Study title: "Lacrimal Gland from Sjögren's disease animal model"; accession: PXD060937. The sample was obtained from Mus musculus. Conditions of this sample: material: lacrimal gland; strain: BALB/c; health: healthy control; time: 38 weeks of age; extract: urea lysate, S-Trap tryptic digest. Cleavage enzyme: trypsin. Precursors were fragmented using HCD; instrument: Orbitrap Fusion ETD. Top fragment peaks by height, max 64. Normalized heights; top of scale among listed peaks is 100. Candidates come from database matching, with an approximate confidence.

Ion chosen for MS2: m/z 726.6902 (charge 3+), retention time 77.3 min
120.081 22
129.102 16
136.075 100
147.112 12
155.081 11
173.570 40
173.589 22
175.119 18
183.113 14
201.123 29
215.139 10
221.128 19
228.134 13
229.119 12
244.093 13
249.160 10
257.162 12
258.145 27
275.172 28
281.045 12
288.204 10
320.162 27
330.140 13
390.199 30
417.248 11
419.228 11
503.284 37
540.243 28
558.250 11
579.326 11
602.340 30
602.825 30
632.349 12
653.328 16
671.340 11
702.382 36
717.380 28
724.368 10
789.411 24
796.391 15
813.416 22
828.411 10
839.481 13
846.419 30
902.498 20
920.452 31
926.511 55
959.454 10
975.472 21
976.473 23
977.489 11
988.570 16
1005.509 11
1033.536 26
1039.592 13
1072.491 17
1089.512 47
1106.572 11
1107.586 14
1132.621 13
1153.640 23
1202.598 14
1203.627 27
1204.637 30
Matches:
* EVSNQIAAYLNEEDVLDQK	very strong, 99%
Monoisotopic mass: 2177.0488 Da
Share of listed intensity explained: 52%
Backbone bonds with an ion: 14 of 18
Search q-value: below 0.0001
Protein: Lactoperoxidase (Lpo, Q5SW46)
Protein positions: 192-210
Neutral mass: 2177.049 Da
Fragment annotation: [(147.112, "y1+"), (275.172, "y2+"), (390.199, "y3+"), (503.284, "y4+"), (602.340, "y5+"), (717.380, "y6+"), (846.419, "y7+"), (975.472, "y8+"), (1089.512, "y9+"), (1202.598, "y10+"), (229.119, "b2+"), (558.250, "b5+"), (671.340, "b6+"), (813.416, "b8+"), (976.473, "b9+"), (129.102, "y1-H2O+"), (257.162, "y2-H2O+"), (258.145, "y2-NH3+"), (828.411, "y7-H2O+"), (1072.491, "y9-NH3+"), (540.243, "b5-H2O+"), (653.328, "b6-H2O+"), (724.368, "b7-H2O+"), (796.391, "b8-NH3+"), (959.454, "b9-NH3+"), (201.123, "a2+"), (228.134, "internal LN"), (244.093, "internal NE"), (330.140, "internal SNQ"), (419.228, "internal IAAY"), (136.075, "imm(Y)")]